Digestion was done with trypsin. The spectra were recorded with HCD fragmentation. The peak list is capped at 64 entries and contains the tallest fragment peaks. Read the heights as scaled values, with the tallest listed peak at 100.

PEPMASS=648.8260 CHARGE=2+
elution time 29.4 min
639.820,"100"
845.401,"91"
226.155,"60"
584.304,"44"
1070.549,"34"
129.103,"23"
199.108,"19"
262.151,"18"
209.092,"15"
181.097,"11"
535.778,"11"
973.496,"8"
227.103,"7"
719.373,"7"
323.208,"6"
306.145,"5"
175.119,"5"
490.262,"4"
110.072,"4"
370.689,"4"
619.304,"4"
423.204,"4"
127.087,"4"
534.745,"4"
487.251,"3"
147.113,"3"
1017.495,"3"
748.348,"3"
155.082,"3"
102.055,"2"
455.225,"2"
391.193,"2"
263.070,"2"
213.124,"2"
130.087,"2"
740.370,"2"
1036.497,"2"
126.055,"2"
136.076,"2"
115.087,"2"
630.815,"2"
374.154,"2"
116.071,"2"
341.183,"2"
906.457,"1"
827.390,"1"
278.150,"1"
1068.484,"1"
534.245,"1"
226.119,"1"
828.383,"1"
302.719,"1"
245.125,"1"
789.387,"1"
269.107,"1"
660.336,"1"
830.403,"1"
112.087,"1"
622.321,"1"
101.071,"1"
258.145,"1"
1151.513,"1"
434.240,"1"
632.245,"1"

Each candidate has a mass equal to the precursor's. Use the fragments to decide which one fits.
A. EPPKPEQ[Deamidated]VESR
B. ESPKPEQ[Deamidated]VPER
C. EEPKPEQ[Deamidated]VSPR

Answer: A
For the b and y ions, the match counts are 15 for A, 2 for B and 2 for C.

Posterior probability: 0.99
Ions assigned:
102.055	a(1)
112.087	immonium R-NH3
175.119	y(1)
199.108	a(2)
209.092	b(2)-H2O
226.155	int(PK)
227.103	b(2)
245.125	y(2)-NH3
262.151	y(2)
306.145	b(3)-H2O
323.208	int(PPK)
391.193	y(3)
423.204	y(7)(2+)
434.240	b(4)-H2O
487.251	y(8)(2+)
490.262	y(4)
535.778	y(9)(2+)
584.304	y(10)(2+)
619.304	y(5)
639.820	prec-H2O(2+)
660.336	b(6)-H2O
748.348	y(6)
827.390	y(7)-H2O
845.401	y(7)
906.457	b(8)
973.496	y(8)
1017.495	b(9)-H2O
1070.549	y(9)